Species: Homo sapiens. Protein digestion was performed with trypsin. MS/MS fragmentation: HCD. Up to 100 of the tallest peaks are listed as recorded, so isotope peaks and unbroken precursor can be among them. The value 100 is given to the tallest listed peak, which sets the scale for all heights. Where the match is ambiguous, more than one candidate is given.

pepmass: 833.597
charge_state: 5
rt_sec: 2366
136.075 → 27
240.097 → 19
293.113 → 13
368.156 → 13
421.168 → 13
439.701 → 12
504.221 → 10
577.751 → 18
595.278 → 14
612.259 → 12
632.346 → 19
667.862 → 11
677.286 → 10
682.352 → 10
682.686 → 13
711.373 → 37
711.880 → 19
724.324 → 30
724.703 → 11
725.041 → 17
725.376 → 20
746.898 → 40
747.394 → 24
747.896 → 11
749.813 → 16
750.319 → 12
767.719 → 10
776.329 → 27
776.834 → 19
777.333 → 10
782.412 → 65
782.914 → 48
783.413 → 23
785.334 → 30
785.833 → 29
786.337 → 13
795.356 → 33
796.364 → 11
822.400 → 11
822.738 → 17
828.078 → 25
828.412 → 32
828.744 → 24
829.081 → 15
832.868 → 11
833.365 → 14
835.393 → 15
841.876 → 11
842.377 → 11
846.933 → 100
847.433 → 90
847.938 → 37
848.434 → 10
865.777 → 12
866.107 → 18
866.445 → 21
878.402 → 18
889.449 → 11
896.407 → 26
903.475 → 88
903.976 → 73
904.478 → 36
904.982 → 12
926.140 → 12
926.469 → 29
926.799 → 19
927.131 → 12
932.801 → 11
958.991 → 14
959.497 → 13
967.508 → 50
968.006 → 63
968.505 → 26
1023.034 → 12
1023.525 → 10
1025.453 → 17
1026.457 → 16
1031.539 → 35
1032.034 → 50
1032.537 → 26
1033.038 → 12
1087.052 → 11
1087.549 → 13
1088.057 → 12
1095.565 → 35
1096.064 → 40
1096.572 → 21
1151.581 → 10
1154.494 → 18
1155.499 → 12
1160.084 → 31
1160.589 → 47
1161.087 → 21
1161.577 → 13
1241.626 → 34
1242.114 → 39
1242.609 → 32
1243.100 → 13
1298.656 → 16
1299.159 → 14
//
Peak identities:
  136.075 imm(Y)
  293.113 int. YE
  421.168 int. YEQ
  439.701 b9-H2O^2
  504.221 b10-H2O^2
  577.751 b11^2
  595.278 b6
  612.259 b12-H2O^2
  632.346 y11^2
  667.862 y12^2
  711.373 y13^2
  711.880 y13^2 isotope
  724.324 b7
  746.898 y14^2
  747.394 y14^2 isotope
  747.896 y14^2 2nd isotope
  749.813 b14^2
  750.319 b14^2 isotope
  776.329 b15-H2O^2
  776.834 b15-H2O^2 isotope
  777.333 b15-H2O^2 2nd isotope
  782.412 y15^2
  782.914 y15^2 isotope
  783.413 y15^2 2nd isotope
  785.334 b15^2
  785.833 b15^2 isotope
  786.337 b15^2 2nd isotope
  795.356 b8
  796.364 b8 isotope
  828.078 y22^3
  828.412 y22^3 isotope
  828.744 y22^3 2nd isotope
  829.081 y22^3 3rd isotope
  841.876 b16^2
  842.377 b16^2 isotope
  846.933 y16^2
  847.433 y16^2 isotope
  847.938 y16^2 2nd isotope
  848.434 y16^2 3rd isotope
  865.777 y23^3
  866.107 y23^3 isotope
  866.445 y23^3 2nd isotope
  878.402 b9-H2O
  889.449 y24^3
  896.407 b9
  903.475 y17^2
  903.976 y17^2 isotope
  904.478 y17^2 2nd isotope
  904.982 y17^2 3rd isotope
  958.991 y18-NH3^2
  959.497 y18-NH3^2 isotope
  967.508 y18^2
  968.006 y18^2 isotope
  968.505 y18^2 2nd isotope
  1023.034 y19-NH3^2
  1025.453 b10
  1026.457 b10 isotope
  1031.539 y19^2
  1032.034 y19^2 isotope
  1032.537 y19^2 2nd isotope
  1033.038 y19^2 3rd isotope
  1087.052 y20-NH3^2
  1087.549 y20-NH3^2 isotope
  1088.057 y20-NH3^2 2nd isotope
  1095.565 y20^2
  1096.064 y20^2 isotope
  1096.572 y20^2 2nd isotope
  1151.581 y21-NH3^2
  1154.494 b11
  1155.499 b11 isotope
  1160.084 y21^2
  1160.589 y21^2 isotope
  1161.087 y21^2 2nd isotope
  1241.626 y22^2
Call: SAHGELEATEESEQALYEQQQLEAASAAEESPPPKRPR (near certain, 99%)
Modifications: none
Elemental formula: C175H275N51O67
Calculated mass: 4162.9679 Da
Share of listed intensity explained: 83%
Protein match: Zinc finger protein 76 (ZNF76, P36508)
Protein's organism: Homo sapiens
Observed mass: 4162.949 Da